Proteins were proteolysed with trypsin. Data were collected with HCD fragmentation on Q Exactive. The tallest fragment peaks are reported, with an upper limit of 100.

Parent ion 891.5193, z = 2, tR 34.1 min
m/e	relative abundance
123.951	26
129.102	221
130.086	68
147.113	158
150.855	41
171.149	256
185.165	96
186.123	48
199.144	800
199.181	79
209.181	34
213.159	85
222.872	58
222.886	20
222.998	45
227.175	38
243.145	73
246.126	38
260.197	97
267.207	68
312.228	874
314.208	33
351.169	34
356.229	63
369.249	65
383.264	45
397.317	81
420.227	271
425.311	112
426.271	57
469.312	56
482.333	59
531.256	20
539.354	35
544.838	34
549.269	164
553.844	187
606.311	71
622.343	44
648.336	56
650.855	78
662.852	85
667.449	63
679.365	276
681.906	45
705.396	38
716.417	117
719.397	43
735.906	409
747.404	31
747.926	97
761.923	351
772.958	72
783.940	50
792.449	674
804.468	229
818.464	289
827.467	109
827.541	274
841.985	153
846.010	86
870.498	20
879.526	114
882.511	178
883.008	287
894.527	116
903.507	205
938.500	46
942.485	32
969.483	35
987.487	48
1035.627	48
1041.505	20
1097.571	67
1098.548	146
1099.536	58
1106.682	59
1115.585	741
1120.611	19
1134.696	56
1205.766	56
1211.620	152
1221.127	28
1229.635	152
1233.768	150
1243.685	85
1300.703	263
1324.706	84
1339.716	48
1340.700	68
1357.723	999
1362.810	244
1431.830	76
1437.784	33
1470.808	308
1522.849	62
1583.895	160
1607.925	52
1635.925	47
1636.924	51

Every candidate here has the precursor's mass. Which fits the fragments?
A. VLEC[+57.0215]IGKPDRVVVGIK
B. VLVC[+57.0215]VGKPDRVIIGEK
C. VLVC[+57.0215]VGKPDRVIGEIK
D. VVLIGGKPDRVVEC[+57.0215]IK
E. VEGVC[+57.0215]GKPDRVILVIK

Best fit: D
For the b and y ions, the match counts are 8 for A, 8 for B, 11 for C, 35 for D and 8 for E.

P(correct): 0.99
Fragment annotation:
* 147.113 = y1
* 260.197 = y2
* 420.227 = y3
* 549.269 = y4
* 648.336 = y5
* 747.404 = y6
* 903.507 = y7
* 1115.585 = y9
* 1243.685 = y10
* 622.343 = y10++
* 1300.703 = y11
* 650.855 = y11++
* 1357.723 = y12
* 679.365 = y12++
* 1470.808 = y13
* 735.906 = y13++
* 1583.895 = y14
* 792.449 = y14++
* 841.985 = y15++
* 199.144 = b2
* 312.228 = b3
* 425.311 = b4
* 482.333 = b5
* 539.354 = b6
* 667.449 = b7
* 879.526 = b9
* 1035.627 = b10
* 1134.696 = b11
* 1233.768 = b12
* 1362.810 = b13
* 681.906 = b13++
* 1522.849 = b14
* 761.923 = b14++
* 1635.925 = b15
* 818.464 = b15++
* 129.102 = y1-H2O
* 130.086 = y1-NH3
* 531.256 = y4-H2O
* 1097.571 = y9-H2O
* 1339.716 = y12-H2O
* 1340.700 = y12-NH3
* 783.940 = y14-NH3++
* 171.149 = a2
* 397.317 = a4
* 1205.766 = a12
* 1607.925 = a15
* 882.511 = prec-H2O++
* 883.008 = prec-NH3++
* 185.165 = int. VL-CO
* 186.123 = int. GK
* 199.181 = int. LI-CO
* 213.159 = int. VL
* 227.175 = int. LI
* 243.145 = int. GGK
* 356.229 = int. IGGK
* 383.264 = int. VLIG
* 1636.924 = b15 iso1